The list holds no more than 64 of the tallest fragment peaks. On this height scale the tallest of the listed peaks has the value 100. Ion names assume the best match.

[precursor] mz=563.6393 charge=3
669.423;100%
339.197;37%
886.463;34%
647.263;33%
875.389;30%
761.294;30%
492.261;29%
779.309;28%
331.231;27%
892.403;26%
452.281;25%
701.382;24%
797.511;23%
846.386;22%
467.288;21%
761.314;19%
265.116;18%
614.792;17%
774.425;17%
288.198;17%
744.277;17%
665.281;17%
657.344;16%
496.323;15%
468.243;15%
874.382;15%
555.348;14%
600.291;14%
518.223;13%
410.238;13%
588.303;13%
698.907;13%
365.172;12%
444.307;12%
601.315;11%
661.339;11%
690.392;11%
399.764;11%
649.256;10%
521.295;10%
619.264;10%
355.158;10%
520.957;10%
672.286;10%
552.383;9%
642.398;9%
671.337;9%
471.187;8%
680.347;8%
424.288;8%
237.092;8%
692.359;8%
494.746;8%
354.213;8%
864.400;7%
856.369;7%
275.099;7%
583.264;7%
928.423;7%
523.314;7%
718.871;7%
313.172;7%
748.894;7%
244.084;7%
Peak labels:
331.231: y3
444.307: y4
669.423: y6
797.511: y7
698.907: y12++
665.281: b5
779.309: b6
892.403: b7
555.348: y5-NH3
690.392: y12-NH3++
275.099: b2-H2O
518.223: b4-H2O
647.263: b5-H2O
761.314: b6-H2O
874.382: b7-H2O
875.389: b7-NH3
614.792: b10-NH3++
671.337: b11-NH3++
265.116: a2
864.400: a7
339.197: internal-PQI
354.213: internal-KPQ
452.281: internal-PQIL
Match: EYDKENIKPQILAK [0.90]
Cleavages seen: 7 of 13 | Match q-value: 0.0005 | Precursor neutral mass: 1687.896 Da | Cleavage: one end was not made by the enzyme | Stretches of unproven order: E1-Y2, D3-E5, P9-Q10, L12-K14

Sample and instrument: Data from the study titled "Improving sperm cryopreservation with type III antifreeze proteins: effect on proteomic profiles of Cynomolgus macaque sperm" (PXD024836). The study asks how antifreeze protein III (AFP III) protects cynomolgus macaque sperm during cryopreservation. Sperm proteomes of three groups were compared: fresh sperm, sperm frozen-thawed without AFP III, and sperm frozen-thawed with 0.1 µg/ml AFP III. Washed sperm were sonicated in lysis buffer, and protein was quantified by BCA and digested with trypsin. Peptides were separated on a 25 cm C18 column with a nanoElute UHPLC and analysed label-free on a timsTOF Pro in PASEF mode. Recorded for this sample: organism: Macaca fascicularis; material: sperm. Digest: trypsin. Instrument used: timsTOF Pro.